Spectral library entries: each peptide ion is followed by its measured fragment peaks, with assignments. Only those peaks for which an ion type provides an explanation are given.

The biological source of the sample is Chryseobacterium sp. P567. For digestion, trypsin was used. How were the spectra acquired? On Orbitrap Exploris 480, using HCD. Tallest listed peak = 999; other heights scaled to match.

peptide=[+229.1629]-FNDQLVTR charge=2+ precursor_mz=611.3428
[112.0867, 79] "immonium R-NH3"
[120.0806, 83] "immonium F"
[157.1080, 31] "y1-H2O"
[158.0921, 123] "y1-NH3"
[175.1187, 729] "y1"
[201.1237, 47] "VT internal"
[230.1699, 541] "cleaved tag"
[259.1396, 254] "y2-NH3"
[276.1661, 87] "y2"
[349.2435, 108] "a1"
[358.1350, 41] "NDQ internal"
[358.2070, 57] "y3-NH3"
[375.2343, 59] "y3"
[377.2381, 167] "b1"
[488.3180, 77] "y4"
[491.2804, 135] "b2"
[598.3669, 88] "y5-H2O"
[599.3526, 64] "y5-NH3"
[602.3365, 163] "precursor-H2O(2+)"
[602.8315, 194] "precursor-NH3(2+)"
[606.3078, 947] "b3"
[616.3768, 999] "y5"
[731.4033, 92] "y6"
[734.3657, 742] "b4"
[819.4541, 156] "a5"
[828.4174, 43] "y7-NH3"
[845.4450, 253] "y7"
[847.4486, 624] "b5"
[918.5225, 86] "a6"
[946.5174, 324] "b6"
[1029.5587, 51] "b7-H2O"
Certainty: very strong

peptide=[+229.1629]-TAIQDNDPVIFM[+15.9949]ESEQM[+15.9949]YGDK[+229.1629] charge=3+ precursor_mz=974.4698
[120.0805, 122] "immonium F"
[136.0758, 53] "immonium Y"
[169.1332, 179] "PV-CO internal"
[197.1283, 122] "PV internal"
[230.1699, 259] "cleaved tag"
[259.0748, 75] "M[+15.9949]E-H2O internal"
[277.0849, 112] "M[+15.9949]E internal"
[295.1114, 159] "FM[+15.9949] internal"
[310.2125, 43] "PVI internal"
[331.2174, 42] "b1"
[364.1169, 40] "M[+15.9949]ES internal"
[376.2757, 424] "y1"
[402.2550, 126] "b2"
[424.1542, 104] "FM[+15.9949]E internal"
[473.1620, 40] "QDND internal"
[491.3035, 137] "y2"
[515.3391, 272] "b3"
[548.3244, 407] "y3"
[643.3962, 210] "b4"
[711.3865, 420] "y4"
[758.4239, 196] "b5"
[794.4235, 179] "y5-CH4SO"
[858.4224, 123] "y5"
[872.4625, 133] "b6"
[922.4806, 79] "y6-CH4SO"
[968.4713, 38] "precursor-H2O(3+)"
[986.4900, 97] "y6"
[987.4924, 999] "b7"
[1051.5278, 52] "y7-CH4SO"
[1084.5446, 75] "b8"
[1115.5221, 70] "y7"
[1138.5563, 145] "y8-CH4SO"
[1155.6180, 91] "a9"
[1183.6160, 473] "b9"
[1202.5540, 73] "y8"
[1267.6013, 72] "y9-CH4SO"
[1296.7023, 259] "b10"
[1331.5978, 54] "y9"
[1414.6289, 36] "y10-CH4SO"
[1443.7678, 44] "b11"
[1478.6427, 35] "y10"
[1561.7056, 55] "y11-CH4SO"
Certainty: very strong

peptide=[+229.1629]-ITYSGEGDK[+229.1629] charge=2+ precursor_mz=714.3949
[230.1700, 999] "cleaved tag"
[315.2592, 267] "a1"
[343.2542, 380] "b1"
[376.2757, 681] "y1"
[444.3024, 182] "b2"
[491.3015, 37] "y2"
[548.3235, 199] "y3"
[579.3679, 46] "a3"
[589.3533, 26] "b3-H2O"
[607.3640, 161] "b3"
[666.4033, 32] "a4"
[677.3658, 41] "y4"
[694.3992, 122] "b4"
[705.3869, 138] "precursor-H2O(2+)"
[734.3863, 178] "y5"
[751.4173, 55] "b5"
[821.4181, 257] "y6"
[880.4567, 142] "b6"
[937.4766, 24] "b7"
[984.4842, 171] "y7"
[1052.5087, 315] "b8"
[1085.5297, 494] "y8"
Certainty: very strong